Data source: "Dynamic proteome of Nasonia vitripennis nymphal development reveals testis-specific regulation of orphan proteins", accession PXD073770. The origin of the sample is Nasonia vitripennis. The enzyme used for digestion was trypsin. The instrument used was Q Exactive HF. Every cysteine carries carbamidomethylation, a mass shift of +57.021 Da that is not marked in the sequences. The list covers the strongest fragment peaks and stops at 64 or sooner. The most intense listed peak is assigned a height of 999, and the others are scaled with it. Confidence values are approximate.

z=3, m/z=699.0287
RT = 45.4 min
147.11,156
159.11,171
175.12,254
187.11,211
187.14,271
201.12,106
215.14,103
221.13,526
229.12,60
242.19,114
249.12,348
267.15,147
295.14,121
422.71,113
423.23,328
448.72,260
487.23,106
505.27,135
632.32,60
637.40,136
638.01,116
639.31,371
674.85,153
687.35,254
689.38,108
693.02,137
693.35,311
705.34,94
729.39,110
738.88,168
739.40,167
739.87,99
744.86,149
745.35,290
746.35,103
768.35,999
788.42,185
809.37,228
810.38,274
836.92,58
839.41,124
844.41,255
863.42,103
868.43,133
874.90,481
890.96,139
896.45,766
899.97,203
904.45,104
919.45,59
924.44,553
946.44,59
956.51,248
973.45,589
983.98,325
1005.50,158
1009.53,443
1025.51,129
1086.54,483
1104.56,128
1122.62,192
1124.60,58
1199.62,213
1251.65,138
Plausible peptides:
* KGESQTNVEILKETDFTR: 99%
Elemental formula: C89H147N25O33
Monoisotopic mass: 2094.0593 Da
Precursor mass error: +2.4 ppm
Matched intensity: 57%
Cleavages seen: 11 of 17
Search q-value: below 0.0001
Precursor neutral mass: 2094.064 Da
Residues the ladder does not order: G2-E3, S4-N7, T14-D15, F16-T17
Ion assignments:
y1	175.12
y3	423.23
y5	639.31
y6	768.35
y7	896.45
y7^2	448.72
y8	1009.53
y8^2	505.27
y9	1122.62
y10	1251.65
y15^2	890.96
y17^2	983.98
b7	745.35
b8	844.41
b8^2	422.71
b9	973.45
b9^2	487.23
b10	1086.54
b11	1199.62
b15^2	836.92
prec-18^3	693.02
prec-17^3	693.35
internal VE-28	201.12
internal FT-28	221.13
internal VE	229.12
internal LK	242.19
internal FT	249.12